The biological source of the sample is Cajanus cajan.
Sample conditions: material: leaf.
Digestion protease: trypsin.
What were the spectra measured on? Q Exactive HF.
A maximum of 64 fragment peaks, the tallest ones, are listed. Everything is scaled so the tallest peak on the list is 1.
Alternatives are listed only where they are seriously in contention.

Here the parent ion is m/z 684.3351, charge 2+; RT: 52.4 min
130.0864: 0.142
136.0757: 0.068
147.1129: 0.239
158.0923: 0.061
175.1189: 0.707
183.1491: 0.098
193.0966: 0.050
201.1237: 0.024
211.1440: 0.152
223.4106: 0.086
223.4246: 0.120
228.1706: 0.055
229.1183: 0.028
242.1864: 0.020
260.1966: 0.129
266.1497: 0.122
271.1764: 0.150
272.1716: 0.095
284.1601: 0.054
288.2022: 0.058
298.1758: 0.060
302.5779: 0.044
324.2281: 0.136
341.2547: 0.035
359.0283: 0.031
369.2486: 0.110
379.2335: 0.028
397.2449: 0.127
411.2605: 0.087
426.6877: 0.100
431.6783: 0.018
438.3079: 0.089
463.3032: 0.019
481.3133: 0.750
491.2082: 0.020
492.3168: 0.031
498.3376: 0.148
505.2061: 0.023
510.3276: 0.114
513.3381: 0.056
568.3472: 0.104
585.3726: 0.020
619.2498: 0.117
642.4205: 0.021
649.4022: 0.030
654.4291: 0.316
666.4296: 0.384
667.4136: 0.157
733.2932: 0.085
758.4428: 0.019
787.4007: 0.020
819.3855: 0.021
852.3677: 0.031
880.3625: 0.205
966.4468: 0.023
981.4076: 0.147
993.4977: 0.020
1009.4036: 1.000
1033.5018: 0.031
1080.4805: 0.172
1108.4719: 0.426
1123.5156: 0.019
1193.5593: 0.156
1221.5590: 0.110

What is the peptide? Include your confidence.
SMREDGGFEVIK
Match probability: 99%

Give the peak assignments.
{"147.1129": "y1", "260.1966": "y2", "993.4977": "y9", "619.2498": "b5", "733.2932": "b7", "880.3625": "b8", "1009.4036": "b9", "505.2061": "b9²⁺", "1108.4719": "b10", "1221.5590": "b11", "130.0864": "y1-NH3", "242.1864": "y2-H2O", "341.2547": "y3-H2O", "431.6783": "b8-H2O²⁺", "852.3677": "a8", "981.4076": "a9", "1080.4805": "a10", "1193.5593": "a11"}

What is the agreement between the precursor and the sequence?
A theoretical m/z of 684.3348 puts the error at +0.4 ppm.